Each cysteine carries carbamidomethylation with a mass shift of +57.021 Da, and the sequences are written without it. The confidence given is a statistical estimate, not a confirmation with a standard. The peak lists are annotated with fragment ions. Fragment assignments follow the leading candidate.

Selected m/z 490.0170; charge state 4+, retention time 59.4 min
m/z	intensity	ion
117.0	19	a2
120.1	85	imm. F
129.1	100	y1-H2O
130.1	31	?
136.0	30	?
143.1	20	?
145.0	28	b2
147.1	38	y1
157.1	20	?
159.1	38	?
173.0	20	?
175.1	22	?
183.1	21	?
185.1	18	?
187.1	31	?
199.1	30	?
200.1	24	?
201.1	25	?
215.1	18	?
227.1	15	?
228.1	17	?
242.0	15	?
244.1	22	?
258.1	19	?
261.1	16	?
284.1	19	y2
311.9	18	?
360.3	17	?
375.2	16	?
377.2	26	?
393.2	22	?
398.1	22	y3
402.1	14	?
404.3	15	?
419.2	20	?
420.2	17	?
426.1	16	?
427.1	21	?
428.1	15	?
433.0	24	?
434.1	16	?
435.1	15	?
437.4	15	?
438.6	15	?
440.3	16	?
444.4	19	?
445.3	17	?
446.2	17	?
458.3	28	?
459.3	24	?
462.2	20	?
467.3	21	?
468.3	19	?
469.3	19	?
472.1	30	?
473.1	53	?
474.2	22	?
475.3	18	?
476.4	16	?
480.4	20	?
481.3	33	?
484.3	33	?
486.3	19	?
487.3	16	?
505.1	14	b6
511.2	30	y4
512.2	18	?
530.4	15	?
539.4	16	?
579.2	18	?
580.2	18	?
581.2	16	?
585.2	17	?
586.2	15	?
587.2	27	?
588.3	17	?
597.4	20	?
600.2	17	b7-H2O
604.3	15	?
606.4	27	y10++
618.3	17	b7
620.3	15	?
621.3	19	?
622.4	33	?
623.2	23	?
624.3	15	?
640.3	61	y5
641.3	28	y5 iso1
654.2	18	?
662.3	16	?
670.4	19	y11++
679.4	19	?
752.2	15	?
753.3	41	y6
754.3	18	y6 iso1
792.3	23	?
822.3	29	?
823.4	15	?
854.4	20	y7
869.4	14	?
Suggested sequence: SGGSTDIKPLFTIEINHK, probability 99%
PTMs: none; Calculated monoisotopic mass: 1956.0316 Da; Precursor mass error: +3.7 ppm; Bonds covered: 11 of 17; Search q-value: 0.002; Protein match: Translocon-associated protein subunit delta (A0A913XGR1); Order taken from the database: S1-G2, G3-D6, P9-F11

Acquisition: Derived from Exaiptasia diaphana. Recorded for this sample: material: host tissue fraction (symbionts removed). The protein sample was treated with trypsin for digestion. Spectra were acquired by HCD fragmentation; the instrument was Orbitrap Fusion Lumos. The fragment scans are low resolution (about ±0.5 m/z).